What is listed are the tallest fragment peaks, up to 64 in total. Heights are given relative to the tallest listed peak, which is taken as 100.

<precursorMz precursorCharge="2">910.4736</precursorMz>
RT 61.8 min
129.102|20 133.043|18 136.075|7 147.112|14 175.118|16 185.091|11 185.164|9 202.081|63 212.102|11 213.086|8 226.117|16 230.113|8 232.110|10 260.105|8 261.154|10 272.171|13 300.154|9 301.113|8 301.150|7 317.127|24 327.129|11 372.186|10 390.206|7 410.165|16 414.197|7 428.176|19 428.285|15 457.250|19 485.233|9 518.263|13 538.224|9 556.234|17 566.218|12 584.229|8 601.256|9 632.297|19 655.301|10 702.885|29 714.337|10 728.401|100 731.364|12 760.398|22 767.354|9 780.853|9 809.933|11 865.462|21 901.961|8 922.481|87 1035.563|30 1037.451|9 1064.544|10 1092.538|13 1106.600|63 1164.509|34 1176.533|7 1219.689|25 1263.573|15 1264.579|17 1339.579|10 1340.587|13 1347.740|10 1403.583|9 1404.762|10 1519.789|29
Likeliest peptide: SNVN(+0.98)GGAIAIGHPLGASGAR (confident)
Modified residues: deamidation on N4
Formula: C76H126N26O26
Calculated mass: 1818.9337 Da
Mass error: -0.6 ppm
Bonds covered: 13 of 19
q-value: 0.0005
Observed mass: 1818.933 Da
Order taken from the database: S1-N2, G6-A7, P13-L14, G15-A16, S17-A19
Assigned peaks: 175.118 = y1+; 202.081 = b2+; 301.113 = int(N(+0.98)GGA); 301.150 = b3+; 390.206 = y4+; 518.263 = y6+; 584.229 = b7-NH3+; 601.256 = b7+; 702.885 = y16++; 714.337 = b8+; 728.401 = y8+; 760.398 = y17++; 809.933 = y18++; 865.462 = y9+; 901.961 = prec-NH3++; 922.481 = y10+; 1035.563 = y11+; 1064.544 = a12+; 1092.538 = b12+; 1106.600 = y12+; 1219.689 = y13+; 1347.740 = y15+; 1404.762 = y16+; 1519.789 = y17+

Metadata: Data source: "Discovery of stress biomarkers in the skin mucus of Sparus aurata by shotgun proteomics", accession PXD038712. Sample: Sparus aurata. Sample conditions: material: skin mucus; treatment: hypoxia. Digestion protease: trypsin. What were the spectra measured on? Q Exactive.